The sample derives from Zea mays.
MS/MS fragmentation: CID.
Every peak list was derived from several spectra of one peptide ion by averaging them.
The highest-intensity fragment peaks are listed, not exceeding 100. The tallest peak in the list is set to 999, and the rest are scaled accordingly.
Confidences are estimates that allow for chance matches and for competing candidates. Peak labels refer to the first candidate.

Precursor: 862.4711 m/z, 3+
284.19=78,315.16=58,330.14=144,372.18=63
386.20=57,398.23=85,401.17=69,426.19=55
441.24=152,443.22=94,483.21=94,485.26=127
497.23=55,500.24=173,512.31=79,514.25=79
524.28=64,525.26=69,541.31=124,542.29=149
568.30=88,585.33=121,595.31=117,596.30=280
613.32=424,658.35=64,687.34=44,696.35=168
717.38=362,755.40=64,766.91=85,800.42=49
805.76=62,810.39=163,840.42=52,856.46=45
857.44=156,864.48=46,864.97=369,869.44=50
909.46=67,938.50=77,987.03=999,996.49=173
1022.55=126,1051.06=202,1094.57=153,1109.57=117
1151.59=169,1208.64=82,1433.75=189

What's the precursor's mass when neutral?
2584.391 Da = 3 × (m/z − 1.00728).

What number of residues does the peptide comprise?
The peptide has 24 residues.

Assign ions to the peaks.
696.35 -> y5, 810.39 -> y6 +N, 909.46 -> y7 +V, 996.49 -> y8 +S, 1109.57 -> y9 +I, 1208.64 -> y10 +V, 1433.75 -> y12 +PQ, 717.38 -> y12^2, 766.91 -> y13^2 +V, 864.97 -> y15^2 +PV, 938.50 -> y16^2 +F, 987.03 -> y17^2 +P, 1022.55 -> y18^2 +A, 1051.06 -> y19^2 +G, 1094.57 -> y20^2 +S, 1151.59 -> y21^2 +N, 805.76 -> y22^3 +I, 284.19 -> b3 +AVI, 398.23 -> b4 +N, 485.26 -> b5 +S, 542.29 -> b6 +G, 613.32 -> b7 +A, 857.44 -> b9 +PF, 524.28 -> b6-H2O, 525.26 -> b6-NH3, 595.31 -> b7-H2O, 596.30 -> b7-NH3, 840.42 -> b9-NH3, 585.33 -> a7, 856.46 -> p-H2O^3, 315.16 -> int INS, 330.14 -> int NSGA, 372.18 -> int INSG, 441.24 -> int PFPV

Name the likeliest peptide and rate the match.
AVINSGAPFPVVPQVISVNPTHWR
Confidence: 0.99
Runners-up: none in contention